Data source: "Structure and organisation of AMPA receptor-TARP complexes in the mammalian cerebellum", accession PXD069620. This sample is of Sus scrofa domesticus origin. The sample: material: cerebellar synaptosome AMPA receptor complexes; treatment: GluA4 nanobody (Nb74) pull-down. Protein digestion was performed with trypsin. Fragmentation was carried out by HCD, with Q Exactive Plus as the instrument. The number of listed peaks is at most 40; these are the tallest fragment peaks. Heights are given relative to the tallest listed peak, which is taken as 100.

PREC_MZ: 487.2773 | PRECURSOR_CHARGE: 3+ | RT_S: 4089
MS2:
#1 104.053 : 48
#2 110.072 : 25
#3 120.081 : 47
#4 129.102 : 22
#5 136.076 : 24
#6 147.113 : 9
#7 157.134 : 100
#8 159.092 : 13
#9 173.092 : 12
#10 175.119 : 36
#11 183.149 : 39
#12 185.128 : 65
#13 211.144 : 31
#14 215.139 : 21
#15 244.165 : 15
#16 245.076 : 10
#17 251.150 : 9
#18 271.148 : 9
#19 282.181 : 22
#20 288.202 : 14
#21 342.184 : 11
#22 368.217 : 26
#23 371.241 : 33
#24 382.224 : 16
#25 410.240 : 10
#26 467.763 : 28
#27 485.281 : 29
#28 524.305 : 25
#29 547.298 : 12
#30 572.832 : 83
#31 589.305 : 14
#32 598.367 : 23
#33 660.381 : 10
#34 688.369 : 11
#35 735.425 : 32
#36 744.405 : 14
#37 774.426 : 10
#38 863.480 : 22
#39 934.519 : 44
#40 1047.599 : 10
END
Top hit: ALMPLAQHLNPVR (99%)
Modified residues: none | Mass error: -2.0 ppm | Explained intensity: 76% | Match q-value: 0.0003
Fragment ions: 157.134 = a2; 572.832 = y10++; 185.128 = b2; 104.053 = imm. M; 934.519 = y8; 183.149 = PL-CO internal; 175.119 = y1; 371.241 = y3; 735.425 = y6; 211.144 = PL internal; 485.281 = y4; 467.763 = y8++; 368.217 = y6++; 110.072 = imm. H; 524.305 = y9++; 598.367 = y5; 863.480 = y7; 282.181 = PLA internal; 382.224 = y10+++; 547.298 = PLAQH internal; 342.184 = LMP internal; 660.381 = PLAQHL internal; 410.240 = PLAQ internal; 1047.599 = y9; 251.150 = HL internal